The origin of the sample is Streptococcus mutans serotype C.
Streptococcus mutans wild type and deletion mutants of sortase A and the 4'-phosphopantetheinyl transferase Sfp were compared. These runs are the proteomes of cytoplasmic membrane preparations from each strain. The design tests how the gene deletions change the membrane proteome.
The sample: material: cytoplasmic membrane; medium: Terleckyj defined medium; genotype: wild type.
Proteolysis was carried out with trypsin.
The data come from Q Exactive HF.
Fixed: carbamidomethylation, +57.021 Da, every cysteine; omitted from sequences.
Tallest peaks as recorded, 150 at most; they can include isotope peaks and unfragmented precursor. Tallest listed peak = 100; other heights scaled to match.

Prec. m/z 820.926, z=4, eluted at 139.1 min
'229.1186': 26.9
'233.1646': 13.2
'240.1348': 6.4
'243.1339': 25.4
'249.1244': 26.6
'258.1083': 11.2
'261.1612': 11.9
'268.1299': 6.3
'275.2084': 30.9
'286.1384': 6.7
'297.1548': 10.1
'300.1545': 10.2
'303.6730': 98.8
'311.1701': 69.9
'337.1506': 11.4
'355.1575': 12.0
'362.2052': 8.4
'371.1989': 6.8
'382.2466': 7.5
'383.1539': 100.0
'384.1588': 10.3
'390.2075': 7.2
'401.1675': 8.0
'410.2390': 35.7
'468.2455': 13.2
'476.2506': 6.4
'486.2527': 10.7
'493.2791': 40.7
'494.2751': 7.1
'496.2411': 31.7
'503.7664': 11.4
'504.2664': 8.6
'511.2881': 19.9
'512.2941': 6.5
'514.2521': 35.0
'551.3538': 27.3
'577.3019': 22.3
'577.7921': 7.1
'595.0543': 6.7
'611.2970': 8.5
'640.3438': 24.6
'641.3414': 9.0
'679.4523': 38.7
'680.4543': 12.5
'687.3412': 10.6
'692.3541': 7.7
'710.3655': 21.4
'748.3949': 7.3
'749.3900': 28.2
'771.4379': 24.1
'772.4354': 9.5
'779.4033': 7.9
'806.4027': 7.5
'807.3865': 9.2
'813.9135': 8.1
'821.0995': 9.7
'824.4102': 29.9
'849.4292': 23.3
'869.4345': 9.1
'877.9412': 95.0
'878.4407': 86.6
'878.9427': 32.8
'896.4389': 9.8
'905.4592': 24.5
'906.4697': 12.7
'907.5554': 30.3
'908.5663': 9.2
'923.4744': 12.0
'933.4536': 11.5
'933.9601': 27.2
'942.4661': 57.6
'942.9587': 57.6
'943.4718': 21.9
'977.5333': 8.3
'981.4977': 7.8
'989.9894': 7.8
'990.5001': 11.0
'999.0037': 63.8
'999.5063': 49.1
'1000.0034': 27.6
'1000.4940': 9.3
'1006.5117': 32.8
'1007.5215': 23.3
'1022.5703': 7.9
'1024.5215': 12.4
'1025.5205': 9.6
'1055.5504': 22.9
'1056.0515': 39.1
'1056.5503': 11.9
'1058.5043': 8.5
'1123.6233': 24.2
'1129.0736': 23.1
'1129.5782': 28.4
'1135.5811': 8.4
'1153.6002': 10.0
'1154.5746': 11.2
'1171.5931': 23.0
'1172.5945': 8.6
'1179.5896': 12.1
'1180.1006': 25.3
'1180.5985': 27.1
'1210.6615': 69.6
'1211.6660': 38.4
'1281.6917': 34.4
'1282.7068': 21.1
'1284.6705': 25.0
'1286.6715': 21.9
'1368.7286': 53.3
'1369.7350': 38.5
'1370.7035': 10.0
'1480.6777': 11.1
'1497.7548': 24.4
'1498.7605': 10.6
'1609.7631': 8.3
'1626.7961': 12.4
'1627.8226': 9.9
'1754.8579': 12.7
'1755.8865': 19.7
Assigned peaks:
mz,ion
229.1186,b2
243.1339,int(IE)
249.1244,int(TF)
258.1083,int(EGA)
268.1299,b3-H2O
275.2084,y2
286.1384,b3
300.1545,int(IEG)
311.1701,int(PVN)
362.2052,int(TFI)
383.1539,b4-H2O
384.1588,b4-H2O 13C
401.1675,b4
410.2390,int(PVNV)
486.2527,a5
496.2411,b5-H2O
511.2881,int(PVNVT)
512.2941,int(PVNVT) 13C
514.2521,b5
551.3538,y4
611.2970,b6
679.4523,y5
680.4543,y5 13C
692.3541,b7-H2O
710.3655,b7
749.3900,y13^2
806.4027,b8-H2O
807.3865,b8-NH3
813.9135,y14^2
824.4102,b8
849.4292,y15^2
869.4345,y16-NH3^2
877.9412,y16^2
878.4407,y16^2 13C
878.9427,y16^2 13C2
905.4592,b9-H2O
906.4697,b9-H2O 13C
907.5554,y7
908.5663,y7 13C
923.4744,b9
933.4536,y17-H2O^2
933.9601,y17-NH3^2
942.4661,y17^2
989.9894,y18-H2O^2
990.5001,y18-NH3^2
999.0037,y18^2
999.5063,y18^2 13C
1000.0034,y18^2 13C2
1006.5117,b10-H2O
1007.5215,b10-H2O 13C
1022.5703,y8
1024.5215,b10
1025.5205,b10 13C
1055.5504,y19^2
1056.0515,y19^2 13C
1056.5503,y19^2 13C2
1123.6233,y9
1129.0736,y20^2
1129.5782,y20^2 13C
1153.6002,b11-H2O
1154.5746,b11-NH3
1171.5931,b11
1172.5945,b11 13C
1179.5896,y21^2
1180.1006,y21^2 13C
1180.5985,y21^2 13C2
1210.6615,y10
1211.6660,y10 13C
1281.6917,y11
1284.6705,b12
1368.7286,y12
1369.7350,y12 13C
1497.7548,y13
1498.7605,y13 13C
1609.7631,y14-NH3
1626.7961,y14
1754.8579,y16
Best candidate: EVGDLPVNVTFIIEGAEESASTDLDKYLKK
Confidence: near certain, 99%
Other candidates: nothing close
Modified residues: none
Chemical formula: C146H234N34O51
Matched intensity: 75%